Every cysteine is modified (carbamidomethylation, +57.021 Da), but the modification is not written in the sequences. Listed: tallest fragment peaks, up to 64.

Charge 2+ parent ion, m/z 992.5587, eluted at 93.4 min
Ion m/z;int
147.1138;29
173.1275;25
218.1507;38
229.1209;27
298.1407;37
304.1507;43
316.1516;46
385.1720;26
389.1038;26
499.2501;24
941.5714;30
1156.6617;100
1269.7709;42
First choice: IDSLSAQLSQLQK[Acetyl]QLAAK
Confidence in the match: probable
Other possibilities: nothing close
Mods: acetylation on K13
Calculated mass: 1983.1001 Da
Species: Homo sapiens
Observed mass: 1983.103 Da
Order taken from the database: I1-D2, L4-Q7, S9-Q10, L11-A16
Ions assigned: 147.1138 [y1], 218.1507 [y2], 229.1209 [b2], 298.1407 [b3-H2O], 316.1516 [b3], 941.5714 [y8], 1156.6617 [y10], 1269.7709 [y11]

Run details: The sample comes from Homo sapiens. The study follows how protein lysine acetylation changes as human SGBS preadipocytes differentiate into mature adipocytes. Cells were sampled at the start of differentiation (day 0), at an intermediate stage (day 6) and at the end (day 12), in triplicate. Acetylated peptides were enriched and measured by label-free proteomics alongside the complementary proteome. Sample details: strain: SGBS; material: differentiating adipocytes (cells); treatment: adipogenic differentiation; extract: acetyl-lysine immunoaffinity enriched peptides. Proteolysis was carried out with trypsin. What were the spectra measured on? Q Exactive HF.